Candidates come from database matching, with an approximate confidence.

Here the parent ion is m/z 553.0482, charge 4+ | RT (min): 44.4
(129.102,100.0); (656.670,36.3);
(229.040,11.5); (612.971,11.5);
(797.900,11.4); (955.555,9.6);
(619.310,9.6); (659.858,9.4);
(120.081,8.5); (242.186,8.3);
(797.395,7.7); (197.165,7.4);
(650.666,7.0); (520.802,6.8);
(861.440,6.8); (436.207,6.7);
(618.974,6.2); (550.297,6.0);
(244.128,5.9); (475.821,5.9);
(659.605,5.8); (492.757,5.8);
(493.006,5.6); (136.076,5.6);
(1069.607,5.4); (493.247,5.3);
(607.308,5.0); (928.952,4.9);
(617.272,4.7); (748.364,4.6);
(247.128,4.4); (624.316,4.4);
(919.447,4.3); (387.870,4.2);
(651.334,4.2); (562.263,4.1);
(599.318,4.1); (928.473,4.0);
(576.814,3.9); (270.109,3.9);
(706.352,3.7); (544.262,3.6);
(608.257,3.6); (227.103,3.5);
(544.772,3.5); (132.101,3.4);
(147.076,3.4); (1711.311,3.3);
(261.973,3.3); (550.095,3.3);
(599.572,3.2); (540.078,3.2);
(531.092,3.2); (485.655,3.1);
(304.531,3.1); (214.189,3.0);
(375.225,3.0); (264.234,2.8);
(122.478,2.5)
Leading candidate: KIPGDKC[+57.0215]QGGVNPVREVKDL, 90%
Mods: carbamidomethylation on C7
Elemental formula: C94H161N29O30S
Monoisotopic mass: 2208.1685 Da
Precursor error: -2.2 ppm
Bonds covered: 8 of 19
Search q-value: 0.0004
From protein: Sortilin (SORT1, Q99523)
Neutral mass: 2208.164 Da
Order taken from the database: K1-I2, G4-G9, G10-V11, P13-V17
Annotation:
(129.102,100.0) <n/a>; (656.670,36.3) <y18+++>;
(229.040,11.5) <n/a>; (612.971,11.5) <n/a>;
(797.900,11.4) <n/a>; (955.555,9.6) <y8>;
(619.310,9.6) <b12-NH3++>; (659.858,9.4) <n/a>;
(120.081,8.5) <n/a>; (242.186,8.3) <b2>;
(797.395,7.7) <n/a>; (197.165,7.4) <n/a>;
(650.666,7.0) <n/a>; (520.802,6.8) <n/a>;
(861.440,6.8) <n/a>; (436.207,6.7) <n/a>;
(618.974,6.2) <n/a>; (550.297,6.0) <n/a>;
(244.128,5.9) <n/a>; (475.821,5.9) <n/a>;
(659.605,5.8) <n/a>; (492.757,5.8) <b9++>;
(493.006,5.6) <n/a>; (136.076,5.6) <n/a>;
(1069.607,5.4) <y9>; (493.247,5.3) <n/a>;
(607.308,5.0) <n/a>; (928.952,4.9) <n/a>;
(617.272,4.7) <n/a>; (748.364,4.6) <n/a>;
(247.128,4.4) <y2>; (624.316,4.4) <y17+++>;
(919.447,4.3) <n/a>; (387.870,4.2) <n/a>;
(651.334,4.2) <n/a>; (562.263,4.1) <n/a>;
(599.318,4.1) <n/a>; (928.473,4.0) <n/a>;
(576.814,3.9) <n/a>; (270.109,3.9) <internal PGD>;
(706.352,3.7) <n/a>; (544.262,3.6) <n/a>;
(608.257,3.6) <n/a>; (227.103,3.5) <n/a>;
(544.772,3.5) <n/a>; (132.101,3.4) <y1>;
(147.076,3.4) <n/a>; (1711.311,3.3) <n/a>;
(261.973,3.3) <n/a>; (550.095,3.3) <n/a>;
(599.572,3.2) <n/a>; (540.078,3.2) <n/a>;
(531.092,3.2) <n/a>; (485.655,3.1) <n/a>;
(304.531,3.1) <n/a>; (214.189,3.0) <a2>;
(375.225,3.0) <y3>; (264.234,2.8) <n/a>;
(122.478,2.5) <n/a>

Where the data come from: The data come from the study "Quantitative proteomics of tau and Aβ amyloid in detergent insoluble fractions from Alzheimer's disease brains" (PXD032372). Sample organism: Homo sapiens. Experimental condition: material: frontal cortex; clinical group: Alzheimer's disease. Proteins were digested with Lys-N. The mass spectrometer used was Orbitrap Eclipse, with HCD as the fragmentation method.